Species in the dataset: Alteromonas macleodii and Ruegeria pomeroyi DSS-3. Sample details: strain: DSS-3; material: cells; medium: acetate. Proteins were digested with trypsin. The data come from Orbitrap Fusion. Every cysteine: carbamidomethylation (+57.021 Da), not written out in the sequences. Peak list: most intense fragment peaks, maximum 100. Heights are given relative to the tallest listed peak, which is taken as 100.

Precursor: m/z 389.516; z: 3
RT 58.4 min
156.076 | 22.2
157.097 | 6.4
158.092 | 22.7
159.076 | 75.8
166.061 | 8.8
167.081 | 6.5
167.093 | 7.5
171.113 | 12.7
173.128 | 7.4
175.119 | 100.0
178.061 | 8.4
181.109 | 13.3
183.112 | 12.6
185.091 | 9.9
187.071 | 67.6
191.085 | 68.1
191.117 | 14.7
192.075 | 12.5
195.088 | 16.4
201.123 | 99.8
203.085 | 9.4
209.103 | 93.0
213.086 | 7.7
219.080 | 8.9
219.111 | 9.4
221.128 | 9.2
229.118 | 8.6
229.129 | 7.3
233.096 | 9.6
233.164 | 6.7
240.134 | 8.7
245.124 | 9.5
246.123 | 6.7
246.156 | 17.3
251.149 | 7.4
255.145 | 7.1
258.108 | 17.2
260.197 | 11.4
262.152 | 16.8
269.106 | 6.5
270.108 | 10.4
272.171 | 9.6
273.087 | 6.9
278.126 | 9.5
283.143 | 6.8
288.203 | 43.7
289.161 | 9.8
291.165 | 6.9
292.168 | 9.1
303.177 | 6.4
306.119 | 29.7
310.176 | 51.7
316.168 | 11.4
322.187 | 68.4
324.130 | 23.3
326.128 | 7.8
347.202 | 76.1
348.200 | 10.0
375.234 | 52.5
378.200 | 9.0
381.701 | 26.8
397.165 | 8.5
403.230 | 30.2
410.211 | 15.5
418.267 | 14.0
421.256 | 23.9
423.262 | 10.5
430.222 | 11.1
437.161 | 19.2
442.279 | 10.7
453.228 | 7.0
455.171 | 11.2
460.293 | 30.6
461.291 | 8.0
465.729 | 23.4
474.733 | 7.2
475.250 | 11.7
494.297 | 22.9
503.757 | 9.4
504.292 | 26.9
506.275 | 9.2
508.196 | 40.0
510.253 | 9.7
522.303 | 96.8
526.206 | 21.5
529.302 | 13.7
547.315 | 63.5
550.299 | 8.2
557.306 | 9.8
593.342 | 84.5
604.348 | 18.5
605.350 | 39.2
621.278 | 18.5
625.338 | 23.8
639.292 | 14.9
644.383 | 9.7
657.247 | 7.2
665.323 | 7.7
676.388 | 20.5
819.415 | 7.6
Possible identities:
1. SMEGHMALYK (fairly high)
Elemental formula: C50H79N13O15S2
Calculated mass: 1165.5260 Da
Explained intensity: 12%
Bond coverage: 7 of 9
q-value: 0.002
Protein: Alkylhydroperoxidase AhpD family core domain protein (SPO1255, Q5LU05)
Precursor neutral mass: 1165.526 Da
Peak identities: 191.09 a2, 219.08 b2, 310.18 y2, 381.70 y6++, 410.21 y7++, 423.26 y3, 465.73 y8-H2O++, 474.73 y8++, 494.30 y4, 625.34 y5, 819.42 y7